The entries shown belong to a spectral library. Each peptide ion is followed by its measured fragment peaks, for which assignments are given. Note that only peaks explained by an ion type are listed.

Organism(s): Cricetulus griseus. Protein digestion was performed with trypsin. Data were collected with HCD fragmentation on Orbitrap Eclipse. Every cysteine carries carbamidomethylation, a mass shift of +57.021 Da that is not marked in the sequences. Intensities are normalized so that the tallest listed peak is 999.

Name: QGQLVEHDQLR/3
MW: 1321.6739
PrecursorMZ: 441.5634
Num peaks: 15
169.061 316 b2-NH3+
175.118 813 y1+
186.088 415 b2+
297.119 635 b3-NH3+
334.675 891 y5++
390.194 436 y6-H2O++
399.197 270 y6++
435.563 959 precursor-H2O+++
435.894 999 precursor-NH3+++
448.733 501 y7++
505.273 284 y8++
531.291 504 y4+
638.309 324 b6-NH3+
668.346 333 y5+
797.388 564 y6+
Certainty: very high, 99%

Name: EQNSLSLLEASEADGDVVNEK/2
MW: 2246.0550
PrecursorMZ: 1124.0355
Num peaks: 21
240.097 145 b2-H2O+
258.110 154 b2+
276.157 144 y2+
390.199 416 y3+
441.175 354 b4-H2O+
489.268 308 y4+
554.258 226 b5-H2O+
641.290 295 b6-H2O+
760.382 434 y7+
875.402 161 y8+
946.454 388 y9+
1075.492 280 y10+
1115.542 217 precursor-NH3++
1162.519 835 y11+
1233.555 853 y12+
1362.604 999 y13+
1457.677 165 y14-H2O+
1475.679 936 y14+
1588.763 492 y15+
1675.813 783 y16+
1788.892 203 y17+
Certainty: very high, 99%